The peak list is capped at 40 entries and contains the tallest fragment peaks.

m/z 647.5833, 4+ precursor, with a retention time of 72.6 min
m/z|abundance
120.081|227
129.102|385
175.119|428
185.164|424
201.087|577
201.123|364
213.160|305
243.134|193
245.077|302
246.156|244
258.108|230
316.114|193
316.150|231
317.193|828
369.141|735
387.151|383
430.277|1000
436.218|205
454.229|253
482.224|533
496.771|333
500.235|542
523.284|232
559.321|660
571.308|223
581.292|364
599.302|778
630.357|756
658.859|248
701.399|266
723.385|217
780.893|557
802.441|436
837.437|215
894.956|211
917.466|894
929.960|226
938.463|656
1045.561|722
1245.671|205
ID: EGAEIVISDIDEATVKDTAAEIAAR, 99%
Modifications: none
Monoisotopic mass: 2586.3025 Da
Mass error: +0.6 ppm
Share of listed intensity explained: 92%
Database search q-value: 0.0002
Taxon: Mycobacterium tuberculosis
Neutral mass: 2586.304 Da
Order taken from the database: E1-A3, T14-V15
Fragment annotation: 175.119 [y1], 246.156 [y2], 317.193 [y3], 430.277 [y4], 559.321 [y5], 630.357 [y6], 701.399 [y7], 802.441 [y8], 917.466 [y9], 1045.561 [y10], 523.284 [y10(2+)], 1245.671 [y12], 658.859 [y13(2+)], 723.385 [y14(2+)], 780.893 [y15(2+)], 837.437 [y16(2+)], 894.956 [y17(2+)], 938.463 [y18(2+)], 258.108 [b3], 387.151 [b4], 500.235 [b5], 599.302 [b6], 929.960 [y18-NH3(2+)], 369.141 [b4-H2O], 482.224 [b5-H2O], 581.292 [b6-H2O], 571.308 [a6], 185.164 [int. IV-CO], 201.087 [int. AE], 201.123 [int. IS], 213.160 [int. IV], 243.134 [int. EI], 245.077 [int. DE], 316.114 [int. DEA], 316.150 [int. ISD]

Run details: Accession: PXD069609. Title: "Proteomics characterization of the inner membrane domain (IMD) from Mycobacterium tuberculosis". The specimen is from Mycobacterium tuberculosis TBR27. Membrane fractions pelleted, SDS-PAGE short run, in-gel trypsin digestion; nanoLC on C18 column, 150 min gradient, Q Exactive DDA, HCD. Sample conditions: material: inner membrane domain fraction; medium: Middlebrook 7H9 with OADC. Protease for the digest: trypsin. Mass spectrometer: Q Exactive.